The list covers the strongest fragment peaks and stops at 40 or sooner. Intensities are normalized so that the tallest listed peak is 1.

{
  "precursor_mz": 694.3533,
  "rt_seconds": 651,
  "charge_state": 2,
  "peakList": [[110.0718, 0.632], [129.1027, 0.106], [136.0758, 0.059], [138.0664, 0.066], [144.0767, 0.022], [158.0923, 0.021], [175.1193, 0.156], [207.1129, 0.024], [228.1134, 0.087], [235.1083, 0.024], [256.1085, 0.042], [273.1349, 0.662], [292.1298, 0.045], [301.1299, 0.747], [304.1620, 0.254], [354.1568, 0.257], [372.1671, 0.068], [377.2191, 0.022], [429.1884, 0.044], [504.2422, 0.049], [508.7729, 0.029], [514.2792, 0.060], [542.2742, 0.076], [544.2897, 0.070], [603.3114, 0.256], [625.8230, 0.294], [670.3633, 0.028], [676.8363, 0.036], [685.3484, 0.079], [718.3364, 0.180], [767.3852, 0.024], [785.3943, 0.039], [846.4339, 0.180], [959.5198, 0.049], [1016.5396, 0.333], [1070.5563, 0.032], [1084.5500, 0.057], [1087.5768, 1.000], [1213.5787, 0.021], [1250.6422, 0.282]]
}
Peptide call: HYAGLKDVAEER
ID confidence: confident, 99%
Competing matches: none found
Modified residues: none; Chemical formula: C60H94N18O20; Calculated mass: 1386.6892 Da; Precursor error: +2.1 ppm; Explained intensity: 94%; Bonds covered: 10 of 11; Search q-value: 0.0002; Neutral mass: 1386.692 Da; Order not shown by the fragments: A9-E10
Peaks accounted for: 110.0718 = immonium H; 136.0758 = immonium Y; 158.0923 = y1-NH3; 175.1193 = y1; 207.1129 = internal YA-CO; 235.1083 = internal YA; 273.1349 = a2; 292.1298 = internal YAG; 301.1299 = b2; 304.1620 = y2; 354.1568 = b3-H2O; 372.1671 = b3; 429.1884 = b4; 504.2422 = y4; 508.7729 = y9++; 514.2792 = a5; 542.2742 = b5; 544.2897 = y10++; 603.3114 = y5; 625.8230 = y11++; 670.3633 = b6; 685.3484 = p-H2O++; 718.3364 = y6; 767.3852 = b7-H2O; 785.3943 = b7; 846.4339 = y7; 959.5198 = y8; 1016.5396 = y9; 1070.5563 = y10-NH3; 1084.5500 = b10; 1087.5768 = y10; 1213.5787 = b11; 1250.6422 = y11

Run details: The proteins had been digested by trypsin. Instrument = Q Exactive Plus.